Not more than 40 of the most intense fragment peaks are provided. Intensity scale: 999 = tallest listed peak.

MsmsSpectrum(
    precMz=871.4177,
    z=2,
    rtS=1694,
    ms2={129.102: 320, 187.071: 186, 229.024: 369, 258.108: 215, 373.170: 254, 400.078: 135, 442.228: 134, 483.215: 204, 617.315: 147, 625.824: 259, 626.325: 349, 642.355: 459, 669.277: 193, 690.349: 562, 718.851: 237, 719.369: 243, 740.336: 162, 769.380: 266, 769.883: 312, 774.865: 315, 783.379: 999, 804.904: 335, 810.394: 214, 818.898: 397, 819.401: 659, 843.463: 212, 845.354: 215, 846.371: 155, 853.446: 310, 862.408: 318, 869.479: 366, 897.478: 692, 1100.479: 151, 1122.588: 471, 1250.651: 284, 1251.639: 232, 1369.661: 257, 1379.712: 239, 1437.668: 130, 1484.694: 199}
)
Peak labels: 845.354 is y_8; 1100.479 is y_11; 1369.661 is y_13; 1484.694 is y_14; 373.170 is b_3; 642.355 is b_5; 897.478 is b_8; 1122.588 is b_10; 1250.651 is b_11; 625.824 is b_11^2+; 690.349 is b_12^2+; 718.851 is b_13^2+; 783.379 is b_14^2+; 818.898 is b_15^2+; 617.315 is b_11-17^2+; 774.865 is b_14-17^2+; 810.394 is b_15-17^2+; 869.479 is a_8; 862.408 is prec-18^2+; 187.071 is int EG; 258.108 is int QE; 483.215 is int PQQE; 669.277 is int PQQEGE; 626.325 is b_11^2+ M+1; 819.401 is b_15^2+ M+1
Proposed sequence: KEDLRPSAPQQEGEAS
Match confidence: 99%
Other possibilities: n/a
PTMs: none; Calculated monoisotopic mass: 1740.8279 Da; Precursor error: -4.0 ppm; Matched intensity: 71%; Bonds covered: 10 of 15; Protein: Gamma-synuclein (SNCG, O76070); Position in protein: 97-112; Protein's organism: Homo sapiens

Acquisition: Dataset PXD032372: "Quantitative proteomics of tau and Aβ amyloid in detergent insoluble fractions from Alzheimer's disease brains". The material is from Homo sapiens. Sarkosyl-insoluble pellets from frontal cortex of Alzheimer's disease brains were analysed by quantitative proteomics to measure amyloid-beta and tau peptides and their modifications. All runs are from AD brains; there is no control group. The sample: material: frontal cortex; clinical group: Alzheimer's disease. Protease for the digest: Lys-N. Mass spectrometer Orbitrap Eclipse, fragmentation HCD.